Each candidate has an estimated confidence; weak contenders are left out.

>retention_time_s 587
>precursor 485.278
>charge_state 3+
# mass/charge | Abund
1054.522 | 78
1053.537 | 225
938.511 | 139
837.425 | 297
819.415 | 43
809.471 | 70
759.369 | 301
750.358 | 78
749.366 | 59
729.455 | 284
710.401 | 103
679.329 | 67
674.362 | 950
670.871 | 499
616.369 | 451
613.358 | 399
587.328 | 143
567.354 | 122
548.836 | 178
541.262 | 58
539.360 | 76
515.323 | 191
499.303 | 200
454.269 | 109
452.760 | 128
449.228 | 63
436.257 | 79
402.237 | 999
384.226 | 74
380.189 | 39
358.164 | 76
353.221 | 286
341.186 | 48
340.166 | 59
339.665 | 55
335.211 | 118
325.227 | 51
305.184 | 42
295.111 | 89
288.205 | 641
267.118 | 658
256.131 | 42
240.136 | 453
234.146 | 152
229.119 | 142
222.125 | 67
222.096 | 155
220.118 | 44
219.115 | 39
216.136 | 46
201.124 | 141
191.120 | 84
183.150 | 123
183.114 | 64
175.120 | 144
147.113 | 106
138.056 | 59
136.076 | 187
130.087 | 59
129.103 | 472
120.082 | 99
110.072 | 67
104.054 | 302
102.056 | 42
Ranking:
* LDEVAAARKPDIR (very high, 99%)
Matched intensity: 22%; Backbone bonds with an ion: 6 of 12; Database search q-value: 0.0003; Source protein: Probable glycine dehydrogenase (decarboxylating) subunit 2 (gcvPB, A0A8S0X104)
Explained peaks:
imm E	102.056
y1	175.120
a2	201.124
b2	229.119
y2	288.205
int KPD	341.186
b3	358.164
int KPDI	454.269
y9(2+)	499.303
y10(2+)	548.836
y11(2+)	613.358
y12(2+)	670.871

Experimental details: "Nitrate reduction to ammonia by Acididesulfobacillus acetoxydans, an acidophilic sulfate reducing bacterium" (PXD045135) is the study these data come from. The sample originates from Acididesulfobacillus acetoxydans. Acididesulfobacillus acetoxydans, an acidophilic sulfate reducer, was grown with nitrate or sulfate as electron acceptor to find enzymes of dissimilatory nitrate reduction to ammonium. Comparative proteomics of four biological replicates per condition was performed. Conditions of this sample: strain: DSM 29876; material: cells; medium: anoxic basal medium with glycerol and yeast extract; time: mid-exponential phase; treatment: sulfate as electron acceptor (20 mM sulfate). The peptides result from digestion with trypsin. The instrument was Orbitrap Exploris 480, and the fragmentation method was HCD.